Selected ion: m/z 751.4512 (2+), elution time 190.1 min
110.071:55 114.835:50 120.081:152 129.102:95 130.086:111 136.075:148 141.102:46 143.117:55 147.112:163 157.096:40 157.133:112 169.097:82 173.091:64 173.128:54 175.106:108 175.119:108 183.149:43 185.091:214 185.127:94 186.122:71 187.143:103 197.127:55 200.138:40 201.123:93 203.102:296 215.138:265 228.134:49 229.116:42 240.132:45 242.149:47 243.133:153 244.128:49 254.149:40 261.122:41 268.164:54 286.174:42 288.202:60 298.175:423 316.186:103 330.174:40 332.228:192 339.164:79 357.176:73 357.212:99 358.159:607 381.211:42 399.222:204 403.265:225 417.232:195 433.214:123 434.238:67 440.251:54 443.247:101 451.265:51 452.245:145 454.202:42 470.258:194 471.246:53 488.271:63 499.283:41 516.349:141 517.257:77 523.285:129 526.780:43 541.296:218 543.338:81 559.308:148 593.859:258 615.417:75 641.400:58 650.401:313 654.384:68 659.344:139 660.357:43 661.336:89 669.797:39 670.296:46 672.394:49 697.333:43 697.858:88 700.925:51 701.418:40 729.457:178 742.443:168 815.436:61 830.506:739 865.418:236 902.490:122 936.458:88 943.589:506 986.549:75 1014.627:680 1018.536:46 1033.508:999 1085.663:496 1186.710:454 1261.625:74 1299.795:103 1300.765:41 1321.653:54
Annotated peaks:
  147.112 y1+
  332.228 y2+
  403.265 y3+
  516.349 y4+
  615.417 y5+
  729.457 y6+
  830.506 y7+
  943.589 y8+
  1014.627 y9+
  1085.663 y10+
  543.338 y10++
  1186.710 y11+
  593.859 y11++
  1299.795 y12+
  650.401 y12++
  700.925 y13++
  203.102 b2+
  316.186 b3+
  417.232 b4+
  488.271 b5+
  559.308 b6+
  672.394 b7+
  986.549 b10+
  129.102 y1-H2O+
  130.086 y1-NH3+
  641.400 y12-H2O++
  185.091 b2-H2O+
  298.175 b3-H2O+
  399.222 b4-H2O+
  470.258 b5-H2O+
  541.296 b6-H2O+
  654.384 b7-H2O+
  175.106 a2+
  742.443 precursor-H2O++
  157.133 internal AI-CO
  173.091 internal TA
  185.127 internal AI
  187.143 internal TL-CO
  197.127 internal TL-H2O
  215.138 internal TL
  244.128 internal TAA
  268.164 internal LTA-H2O
  286.174 internal LTA
  357.212 internal LTAA
Candidate peptides:
1. TTLTAAITNVLAK(cam)K	probable, 90%
Chemical formula: C66H120N18O21; Precursor mass error: +0.2 ppm; Bond coverage: 13 of 13; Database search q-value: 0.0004; Observed mass: 1500.888 Da; Residues whose order the peaks leave open: none

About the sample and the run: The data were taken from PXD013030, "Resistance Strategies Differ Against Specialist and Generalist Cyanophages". Sample details: organism: Synechococcus; treatment: cyanophage infection. Cleavage enzyme: trypsin. Fragment spectra were generated by HCD and measured on Q Exactive.